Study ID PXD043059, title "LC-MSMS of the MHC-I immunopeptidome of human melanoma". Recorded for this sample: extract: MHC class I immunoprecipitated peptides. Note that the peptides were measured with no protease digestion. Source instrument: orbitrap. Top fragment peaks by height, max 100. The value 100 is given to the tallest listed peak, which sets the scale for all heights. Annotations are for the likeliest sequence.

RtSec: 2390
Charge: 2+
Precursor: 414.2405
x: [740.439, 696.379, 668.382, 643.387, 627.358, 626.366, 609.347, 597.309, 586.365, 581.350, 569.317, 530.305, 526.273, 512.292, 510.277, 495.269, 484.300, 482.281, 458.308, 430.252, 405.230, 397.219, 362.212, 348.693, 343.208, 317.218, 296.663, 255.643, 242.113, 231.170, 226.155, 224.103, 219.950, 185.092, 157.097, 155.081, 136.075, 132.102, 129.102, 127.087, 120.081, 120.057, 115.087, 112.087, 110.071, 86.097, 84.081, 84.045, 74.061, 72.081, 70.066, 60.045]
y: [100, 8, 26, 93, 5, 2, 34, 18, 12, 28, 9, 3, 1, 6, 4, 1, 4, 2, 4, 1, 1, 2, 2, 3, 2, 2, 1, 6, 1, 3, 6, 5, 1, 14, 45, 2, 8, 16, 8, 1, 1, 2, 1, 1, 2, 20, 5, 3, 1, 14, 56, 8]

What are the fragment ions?
y1 = 132.10, y2 = 231.17, y4 = 458.31, y5 = 586.37, y6 = 643.39, y7 = 740.44, b2 = 185.09, b3 = 242.11, b5 = 526.27, b6 = 597.31, b7 = 696.38, b7++ = 348.69, y6-NH3 = 626.37, y7-NH3++ = 362.21, b3-H2O = 224.10, a1 = 60.05, a2 = 157.10, a6 = 569.32, a7 = 668.38, p-H2O++ = 405.23, PG-CO internal = 127.09, PG internal = 155.08, PGQRA internal = 510.28, PGQRAV internal = 609.35, P immonium = 70.07, V immonium = 72.08, Q-NH3 immonium = 84.05, L/I immonium = 86.10, R-NH3 immonium = 112.09

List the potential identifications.
SPGQRAVL
ID confidence: confident, 99%

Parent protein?
Sterol regulatory element-binding protein 2 (SREBF2, Q12772), residues 1098 to 1105.

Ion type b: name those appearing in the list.
b2, b3, b5, b6 and b7.

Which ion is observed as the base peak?
Ion: y7. m/z: 740.439. Corresponds to the last 7 residues (PGQRAVL), charge 1+.